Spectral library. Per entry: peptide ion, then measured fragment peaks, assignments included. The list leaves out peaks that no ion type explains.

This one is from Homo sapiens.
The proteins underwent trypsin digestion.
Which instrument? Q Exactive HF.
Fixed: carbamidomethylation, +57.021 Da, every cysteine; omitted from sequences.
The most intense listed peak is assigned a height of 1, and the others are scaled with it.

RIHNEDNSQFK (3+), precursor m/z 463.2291
* 147.113 | 0.44 y1
* 216.099 | 0.16 SQ internal
* 242.199 | 0.14 a2
* 261.150 | 0.13 b4++
* 270.193 | 0.27 b2
* 294.181 | 0.59 y2
* 389.242 | 0.15 b3-H2O
* 407.252 | 1.00 b3
* 509.276 | 0.13 y4
* 623.315 | 0.42 y5
* 738.334 | 0.15 y6
* 765.363 | 0.19 b6
Probability: 0.99

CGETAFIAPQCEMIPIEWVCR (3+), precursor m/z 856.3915
* 159.091 | 0.05 immonium W
* 173.092 | 0.07 TA internal
* 175.119 | 0.13 y1
* 183.149 | 0.14 IP-CO internal
* 211.143 | 0.05 IP internal
* 226.118 | 0.13 PQ internal
* 290.079 | 0.03 CE internal
* 318.123 | 0.02 y2-NH3
* 320.161 | 0.02 TAF internal
* 335.149 | 0.03 y2
* 340.187 | 0.06 PIE internal
* 347.101 | 0.08 b3
* 386.149 | 0.08 PQC internal
* 421.120 | 0.06 CEM internal
* 434.216 | 0.05 y3
* 480.240 | 0.03 y7++
* 501.174 | 0.02 b5-H2O
* 515.191 | 0.13 PQCE internal
* 519.184 | 0.03 b5
* 526.266 | 0.02 PIEW internal
* 620.301 | 0.12 y4
* 648.243 | 0.05 b6-H2O
* 666.253 | 0.05 b6
* 731.318 | 0.03 y5-H2O
* 749.337 | 0.15 y5
* 761.328 | 0.05 b7-H2O
* 779.338 | 0.07 b7
* 832.362 | 0.03 b8-H2O
* 850.370 | 0.09 b8
* 862.420 | 0.05 y6
* 959.476 | 1.00 y7
* 1072.563 | 0.12 y8
* 1203.591 | 0.07 y9
Probability: 0.99